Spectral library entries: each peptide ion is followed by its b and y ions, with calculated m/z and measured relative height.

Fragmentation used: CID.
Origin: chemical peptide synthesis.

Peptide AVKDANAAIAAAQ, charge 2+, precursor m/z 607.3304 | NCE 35
218.11 (Intensität 25.0)[y2] 289.15 (Intensität 13.0)[y3] 299.21 (Intensität 4.0)[b3] 360.19 (Intensität 49.0)[y4] 371.20 (Intensität 3.0)[b8++]
414.23 (Intensität 5.0)[b4] 427.74 (Intensität 4.0)[b9++] 463.26 (Intensität 19.0)[b10++] 473.27 (Intensität 28.0)[y5] 485.27 (Intensität 12.0)[b5]
498.78 (Intensität 32.0)[b11++] 522.28 (Intensität 9.0)[y11++] 534.30 (Intensität 37.0)[b12++] 544.31 (Intensität 28.0)[y6] 571.81 (Intensität 9.0)[y12++]
599.31 (Intensität 35.0)[b6] 615.35 (Intensität 2.0)[y7] 670.35 (Intensität 21.0)[b7] 729.39 (Intensität 5.0)[y8] 741.39 (Intensität 29.0)[b8]
800.43 (Intensität 2.0)[y9] 854.47 (Intensität 100.0)[b9] 915.45 (Intensität 7.0)[y10] 925.51 (Intensität 41.0)[b10] 996.55 (Intensität 52.0)[b11]
1043.55 (Intensität 5.0)[y11] 1067.58 (Intensität 73.0)[b12]

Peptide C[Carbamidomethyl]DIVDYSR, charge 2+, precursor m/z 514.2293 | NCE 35
175.12 (Intensität 3.0)[y1] 262.15 (Intensität 7.0)[y2] 276.06 (Intensität 39.0)[b2] 376.70 (Intensität 1.0)[y6++] 389.15 (Intensität 64.0)[b3]
425.21 (Intensität 27.0)[y3] 488.22 (Intensität 19.0)[b4] 540.24 (Intensität 62.0)[y4] 603.24 (Intensität 11.0)[b5] 639.31 (Intensität 100.0)[y5]
752.39 (Intensität 48.0)[y6] 766.31 (Intensität 2.0)[b6] 853.34 (Intensität 1.0)[b7] 867.42 (Intensität 3.0)[y7]

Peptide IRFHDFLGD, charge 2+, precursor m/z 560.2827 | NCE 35
191.07 (Intensität 3.0)[y2] 270.19 (Intensität 4.0)[b2] 277.66 (Intensität 1.0)[b4++] 304.15 (Intensität 8.0)[y3] 335.18 (Intensität 21.0)[b5++]
408.71 (Intensität 93.0)[b6++] 417.26 (Intensität 4.0)[b3] 451.22 (Intensität 53.0)[y4] 465.25 (Intensität 100.0)[b7++] 493.76 (Intensität 68.0)[b8++]
503.74 (Intensität 12.0)[y8++] 554.32 (Intensität 12.0)[b4] 669.35 (Intensität 31.0)[b5] 703.30 (Intensität 2.0)[y6] 816.42 (Intensität 31.0)[b6]
850.37 (Intensität 5.0)[y7] 929.50 (Intensität 7.0)[b7]

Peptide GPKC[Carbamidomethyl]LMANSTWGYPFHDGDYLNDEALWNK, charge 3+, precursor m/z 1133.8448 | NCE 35
443.21 (Intensität 3.0)[b4] 447.24 (Intensität 13.0)[y3] 556.29 (Intensität 8.0)[b5] 560.32 (Intensität 7.0)[y4] 631.36 (Intensität 11.0)[y5]
633.31 (Intensität 1.0)[y10++] 652.30 (Intensität 2.0)[b12++] 687.33 (Intensität 13.0)[b6] 690.83 (Intensität 1.0)[y11++] 719.34 (Intensität 1.0)[y12++]
733.83 (Intensität 1.0)[b13++] 758.37 (Intensität 13.0)[b7] 760.40 (Intensität 25.0)[y6] 776.85 (Intensität 2.0)[y13++] 782.36 (Intensität 1.0)[b14++]
845.38 (Intensität 24.0)[y14++] 872.41 (Intensität 9.0)[b8] 875.43 (Intensität 7.0)[y7] 918.91 (Intensität 2.0)[y15++] 924.42 (Intensität 18.0)[b16++]
959.44 (Intensität 12.0)[b9] 967.44 (Intensität 100.0)[y16++] 981.93 (Intensität 41.0)[b17++] 989.47 (Intensität 18.0)[y8] 1010.45 (Intensität 7.0)[b18++]
1048.97 (Intensität 15.0)[y17++] 1060.49 (Intensität 14.0)[b10] 1067.96 (Intensität 46.0)[b19++] 1077.48 (Intensität 35.0)[y18++] 1102.55 (Intensität 32.0)[y9]
1149.49 (Intensität 5.0)[b20++] 1170.52 (Intensität 21.0)[y19++] 1206.03 (Intensität 11.0)[b21++] 1221.05 (Intensität 16.0)[y20++] 1246.57 (Intensität 15.0)[b11]
1263.05 (Intensität 5.0)[b22++] 1264.56 (Intensität 21.0)[y21++] 1265.62 (Intensität 46.0)[y10] 1303.59 (Intensität 11.0)[b12] 1320.57 (Intensität 29.0)[b23++]
1321.58 (Intensität 50.0)[y22++] 1357.10 (Intensität 24.0)[y23++] 1380.64 (Intensität 3.0)[y11] 1385.09 (Intensität 19.0)[b24++] 1420.61 (Intensität 23.0)[b25++]
1422.62 (Intensität 51.0)[y24++] 1437.66 (Intensität 33.0)[y12] 1466.66 (Intensität 46.0)[b13] 1477.15 (Intensität 48.0)[b26++] 1479.16 (Intensität 32.0)[y25++]
1552.69 (Intensität 19.0)[y13] 1559.18 (Intensität 63.0)[y26++] 1563.71 (Intensität 2.0)[b14] 1570.19 (Intensität 35.0)[b27++] 1623.23 (Intensität 8.0)[y27++]
1627.21 (Intensität 4.0)[b28++] 1689.75 (Intensität 5.0)[y14] 1710.78 (Intensität 7.0)[b15] 1836.82 (Intensität 2.0)[y15] 1933.87 (Intensität 14.0)[y16]

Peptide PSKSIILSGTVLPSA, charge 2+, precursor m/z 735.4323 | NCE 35
274.14 (Intensität 34.0)[y3] 313.19 (Intensität 4.0)[b3] 387.22 (Intensität 10.0)[y4] 400.22 (Intensität 2.0)[b4] 442.27 (Intensität 2.0)[b9++]
486.29 (Intensität 2.0)[y5] 513.30 (Intensität 7.0)[b5] 542.32 (Intensität 2.0)[b11++] 587.34 (Intensität 2.0)[y6] 598.87 (Intensität 5.0)[b12++]
626.39 (Intensität 24.0)[b6] 643.39 (Intensität 3.0)[y13++] 644.36 (Intensität 5.0)[y7] 647.39 (Intensität 4.0)[b13++] 686.91 (Intensität 6.0)[y14++]
690.91 (Intensität 56.0)[b14++] 739.47 (Intensität 2.0)[b7] 826.50 (Intensität 10.0)[b8] 844.48 (Intensität 18.0)[y9] 883.52 (Intensität 6.0)[b9]
957.56 (Intensität 7.0)[y10] 984.57 (Intensität 3.0)[b10] 1070.65 (Intensität 2.0)[y11] 1083.64 (Intensität 17.0)[b11] 1157.68 (Intensität 3.0)[y12]
1196.72 (Intensität 100.0)[b12]

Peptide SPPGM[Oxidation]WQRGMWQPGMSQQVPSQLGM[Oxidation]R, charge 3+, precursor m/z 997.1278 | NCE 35
379.18 (Intensität 3.0)[y3] 402.71 (Intensität 1.0)[y7++] 452.24 (Intensität 2.0)[y8++] 486.20 (Intensität 1.0)[b5] 492.26 (Intensität 3.0)[y4]
572.75 (Intensität 2.0)[b10++] 580.30 (Intensität 2.0)[y10++] 620.32 (Intensität 1.0)[y5] 665.79 (Intensität 5.0)[b11++] 672.28 (Intensität 2.0)[b6]
689.33 (Intensität 2.0)[y12++] 707.35 (Intensität 4.0)[y6] 717.85 (Intensität 2.0)[y13++] 729.82 (Intensität 16.0)[b12++] 766.37 (Intensität 74.0)[y14++]
778.35 (Intensität 3.0)[b13++] 800.34 (Intensität 3.0)[b7] 804.40 (Intensität 100.0)[y7] 806.86 (Intensität 8.0)[b14++] 830.40 (Intensität 8.0)[y15++]
872.38 (Intensität 12.0)[b15++] 903.47 (Intensität 18.0)[y8] 915.90 (Intensität 6.0)[b16++] 923.44 (Intensität 9.0)[y16++] 956.44 (Intensität 12.0)[b8]
979.93 (Intensität 38.0)[b17++] 988.96 (Intensität 11.0)[y17++] 1013.46 (Intensität 2.0)[b9] 1017.47 (Intensität 2.0)[y18++] 1031.53 (Intensität 11.0)[y9]
1043.96 (Intensität 21.0)[b18++] 1093.49 (Intensität 90.0)[b19++] 1095.52 (Intensität 6.0)[y19++] 1142.02 (Intensität 3.0)[b20++] 1144.50 (Intensität 8.0)[b10]
1159.59 (Intensität 8.0)[y10] 1185.53 (Intensität 2.0)[b21++] 1246.62 (Intensität 13.0)[y11] 1249.56 (Intensität 6.0)[b22++] 1252.59 (Intensität 4.0)[y21++]
1306.10 (Intensität 5.0)[b23++] 1326.11 (Intensität 4.0)[y22++] 1330.58 (Intensität 12.0)[b11] 1354.62 (Intensität 8.0)[y23++] 1377.66 (Intensität 3.0)[y12]
1403.15 (Intensität 33.0)[y24++] 1408.13 (Intensität 3.0)[b25++] 1434.68 (Intensität 3.0)[y13] 1458.64 (Intensität 48.0)[b12] 1531.74 (Intensität 27.0)[y14]
1612.71 (Intensität 1.0)[b14] 1659.79 (Intensität 2.0)[y15] 1743.76 (Intensität 2.0)[b15]